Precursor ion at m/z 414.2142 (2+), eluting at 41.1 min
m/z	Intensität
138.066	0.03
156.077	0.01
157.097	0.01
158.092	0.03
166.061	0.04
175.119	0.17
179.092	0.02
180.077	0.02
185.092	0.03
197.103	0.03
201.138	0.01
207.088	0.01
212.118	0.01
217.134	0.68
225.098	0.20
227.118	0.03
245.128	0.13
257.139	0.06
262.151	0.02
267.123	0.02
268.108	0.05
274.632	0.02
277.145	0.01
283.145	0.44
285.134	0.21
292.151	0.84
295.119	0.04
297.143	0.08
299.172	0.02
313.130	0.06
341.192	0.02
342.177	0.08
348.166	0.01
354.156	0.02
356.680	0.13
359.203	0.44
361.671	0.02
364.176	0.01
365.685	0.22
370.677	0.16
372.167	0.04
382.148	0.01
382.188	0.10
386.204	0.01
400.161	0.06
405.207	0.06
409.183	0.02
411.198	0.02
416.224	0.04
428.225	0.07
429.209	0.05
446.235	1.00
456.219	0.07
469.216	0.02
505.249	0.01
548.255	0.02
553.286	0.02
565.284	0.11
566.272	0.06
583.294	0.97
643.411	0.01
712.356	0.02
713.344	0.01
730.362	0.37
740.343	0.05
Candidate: PFHSPSR - 99%
PTMs: none
Molecular formula: C37H54N12O10
Matched intensity: 88%
Cleavages seen: 6 of 6
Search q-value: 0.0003
Source protein: Alpha-crystallin B chain (CRYAB, P02511)
Protein positions: 16-22
Cleavage: one end was not made by the enzyme
Residues the ladder does not order: none
Ions assigned: 446.24 is y(4), 583.29 is y(5), 292.15 is y(5)(2+), 217.13 is a(2), 283.15 is y(5)-18(2+), 359.20 is y(3), 730.36 is y(6), 365.69 is y(6)(2+), 285.13 is internal FH, 225.10 is internal HS, 175.12 is y(1), 356.68 is y(6)-18(2+), 245.13 is b(2), 565.28 is y(5)-18, 382.19 is b(3), 342.18 is y(3)-17, 428.23 is y(4)-18, 566.27 is b(5), 405.21 is prec-18(2+), 257.14 is internal FH-28, 429.21 is y(4)-17, 372.17 is internal FHS, 227.12 is b(2)-18, 158.09 is y(1)-17, 197.10 is internal HS-28, 185.09 is internal SP, 469.22 is b(4), 341.19 is y(3)-18, 262.15 is y(2), 712.36 is y(6)-18, 409.18 is internal HSPS, 354.16 is internal FHS-18, 274.63 is b(5)-18(2+), 157.10 is internal SP-28, 207.09 is internal HS-18, 364.18 is b(3)-18

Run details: Species of origin: Homo sapiens. Recorded for this sample: material: lens fiber cells; extract: urea-insoluble fraction; lens region: outer nucleus. Protease: trypsin. The measurements used Q Exactive as the mass spectrometer and HCD for fragmentation.